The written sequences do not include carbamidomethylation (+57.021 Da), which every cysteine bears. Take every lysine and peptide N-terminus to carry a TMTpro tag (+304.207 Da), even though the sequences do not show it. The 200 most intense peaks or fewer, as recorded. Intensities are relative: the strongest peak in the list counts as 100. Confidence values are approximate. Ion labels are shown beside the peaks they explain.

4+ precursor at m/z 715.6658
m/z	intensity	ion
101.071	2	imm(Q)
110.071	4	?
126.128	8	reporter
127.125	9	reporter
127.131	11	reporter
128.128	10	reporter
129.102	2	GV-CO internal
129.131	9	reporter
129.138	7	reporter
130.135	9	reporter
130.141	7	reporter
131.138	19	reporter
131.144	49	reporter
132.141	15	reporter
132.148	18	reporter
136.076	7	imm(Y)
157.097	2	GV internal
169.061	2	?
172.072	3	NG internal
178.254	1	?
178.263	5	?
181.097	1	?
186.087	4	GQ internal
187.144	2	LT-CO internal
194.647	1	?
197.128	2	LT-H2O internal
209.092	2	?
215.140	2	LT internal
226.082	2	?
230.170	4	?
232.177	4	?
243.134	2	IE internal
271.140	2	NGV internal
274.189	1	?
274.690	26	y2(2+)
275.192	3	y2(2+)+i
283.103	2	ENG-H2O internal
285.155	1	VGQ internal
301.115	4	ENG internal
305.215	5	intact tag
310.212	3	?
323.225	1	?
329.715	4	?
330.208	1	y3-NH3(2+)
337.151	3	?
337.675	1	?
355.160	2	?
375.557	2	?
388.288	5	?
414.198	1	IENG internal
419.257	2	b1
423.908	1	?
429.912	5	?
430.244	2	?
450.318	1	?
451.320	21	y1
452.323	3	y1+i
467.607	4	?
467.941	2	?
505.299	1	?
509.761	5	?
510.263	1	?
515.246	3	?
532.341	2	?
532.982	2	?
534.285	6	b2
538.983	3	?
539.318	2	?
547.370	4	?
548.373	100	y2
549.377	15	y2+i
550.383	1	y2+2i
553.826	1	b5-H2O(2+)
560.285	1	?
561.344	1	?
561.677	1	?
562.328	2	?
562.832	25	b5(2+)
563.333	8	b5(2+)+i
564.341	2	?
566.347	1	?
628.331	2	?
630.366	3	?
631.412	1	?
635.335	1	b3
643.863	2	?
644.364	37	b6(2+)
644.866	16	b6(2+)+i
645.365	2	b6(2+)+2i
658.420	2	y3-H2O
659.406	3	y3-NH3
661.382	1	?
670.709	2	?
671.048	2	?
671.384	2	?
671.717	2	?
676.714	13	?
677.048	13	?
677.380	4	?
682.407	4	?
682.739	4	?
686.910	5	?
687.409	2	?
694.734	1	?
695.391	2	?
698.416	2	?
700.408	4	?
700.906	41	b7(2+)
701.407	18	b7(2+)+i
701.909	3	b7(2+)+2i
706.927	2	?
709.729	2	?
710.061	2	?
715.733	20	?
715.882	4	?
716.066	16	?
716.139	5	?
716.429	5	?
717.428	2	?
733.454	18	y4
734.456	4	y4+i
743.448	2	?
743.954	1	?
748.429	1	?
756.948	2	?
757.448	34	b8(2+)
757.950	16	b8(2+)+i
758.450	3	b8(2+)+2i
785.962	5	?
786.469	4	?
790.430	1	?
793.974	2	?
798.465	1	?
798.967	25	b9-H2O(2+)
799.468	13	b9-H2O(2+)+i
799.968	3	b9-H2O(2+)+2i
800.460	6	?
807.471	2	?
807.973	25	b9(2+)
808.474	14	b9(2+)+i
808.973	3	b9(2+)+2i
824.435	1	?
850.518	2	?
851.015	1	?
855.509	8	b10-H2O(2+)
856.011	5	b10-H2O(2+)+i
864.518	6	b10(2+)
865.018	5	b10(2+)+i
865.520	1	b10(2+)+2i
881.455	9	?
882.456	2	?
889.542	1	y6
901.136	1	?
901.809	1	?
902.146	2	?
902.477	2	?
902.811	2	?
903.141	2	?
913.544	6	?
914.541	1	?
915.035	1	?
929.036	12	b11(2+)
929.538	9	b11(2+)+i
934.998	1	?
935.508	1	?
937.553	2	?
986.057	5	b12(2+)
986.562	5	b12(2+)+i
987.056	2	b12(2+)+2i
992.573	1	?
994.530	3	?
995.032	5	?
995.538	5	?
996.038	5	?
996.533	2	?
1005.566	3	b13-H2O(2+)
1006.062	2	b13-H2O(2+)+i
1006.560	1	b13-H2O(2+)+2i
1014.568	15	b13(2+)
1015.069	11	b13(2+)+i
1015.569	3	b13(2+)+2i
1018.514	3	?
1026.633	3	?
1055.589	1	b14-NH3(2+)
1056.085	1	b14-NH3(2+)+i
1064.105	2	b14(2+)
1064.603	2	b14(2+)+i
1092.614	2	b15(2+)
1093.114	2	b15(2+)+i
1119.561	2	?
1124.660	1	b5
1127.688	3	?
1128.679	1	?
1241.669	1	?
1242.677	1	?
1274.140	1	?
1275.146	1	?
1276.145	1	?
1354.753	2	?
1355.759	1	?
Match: NDTGKYILTIENGVGQPK
Est. probability: 99%
Could also be: n/a
Modified residues: only the fixed ones
Error: +0.6 ppm
Explained intensity: 71%
Cleavages seen: 16 of 17
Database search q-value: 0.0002
From protein: Titin (Ttn, A2ASS6)
Residues: 29126-29143
Species: Mus musculus
Neutral mass: 2858.634 Da

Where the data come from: Species sampled: Mus musculus. Sample conditions: material: heart. Enzyme used for proteolysis: trypsin. For these measurements the instrument was Orbitrap Fusion Lumos and fragmentation was done by HCD.